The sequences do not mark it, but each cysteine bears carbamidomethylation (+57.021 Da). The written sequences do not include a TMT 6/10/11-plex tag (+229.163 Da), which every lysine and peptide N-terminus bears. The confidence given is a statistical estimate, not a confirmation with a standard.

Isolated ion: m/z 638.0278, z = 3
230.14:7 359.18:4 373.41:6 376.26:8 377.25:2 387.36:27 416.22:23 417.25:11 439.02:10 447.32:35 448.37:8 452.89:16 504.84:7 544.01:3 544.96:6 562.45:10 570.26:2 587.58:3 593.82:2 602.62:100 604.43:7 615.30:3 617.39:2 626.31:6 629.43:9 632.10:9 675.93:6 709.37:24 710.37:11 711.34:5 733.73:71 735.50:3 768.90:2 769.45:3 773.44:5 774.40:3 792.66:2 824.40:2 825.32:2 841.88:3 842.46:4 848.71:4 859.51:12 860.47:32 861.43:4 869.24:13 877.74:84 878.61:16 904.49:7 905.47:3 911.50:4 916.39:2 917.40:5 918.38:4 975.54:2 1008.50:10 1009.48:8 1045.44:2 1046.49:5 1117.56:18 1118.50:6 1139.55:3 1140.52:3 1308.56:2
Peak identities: y1 at 376.26, y1 isotope at 377.25, b3++ at 387.36, y2 at 447.32, y2 isotope at 448.37, b4++ at 452.89, y7++ at 504.84, b6++ at 544.96, y3 at 562.45, y8++ at 570.26, b7++ at 602.62, p-H2O+++ at 632.10, b8++ at 675.93, y4 at 709.37, y4 isotope at 710.37, b9++ at 733.73, b10++ at 768.90, b3 at 773.44, b3 isotope at 774.40, y5 at 824.40, b4 at 904.49, b4 isotope at 905.47, y6 at 911.50, y7 at 1008.50, y8 at 1139.55, y8 isotope at 1140.52, y10-NH3 at 1308.56
Call: KGEMPSDFDAK
Probability: 0.99
Monoisotopic mass: 1911.0380 Da | Precursor error: +12.3 ppm | Intensity explained: 53% | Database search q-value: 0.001 | Source protein: Transketolase 1 (tktA, P27302) | Residues: 330-340 | Protein's organism: Escherichia coli | Measured neutral mass: 1911.062 Da | Stretches of unproven order: K1-E3

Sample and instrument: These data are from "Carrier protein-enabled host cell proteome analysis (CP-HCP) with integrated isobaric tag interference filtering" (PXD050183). The analysed material came from Escherichia coli. The sample: strain: DH5-alpha; material: cell lysate digest; medium: LB broth. The proteins underwent trypsin digestion. The instrument was Orbitrap Fusion, and the fragmentation method was CID. Fragments were measured at unit resolution, so match them within 0.5 m/z.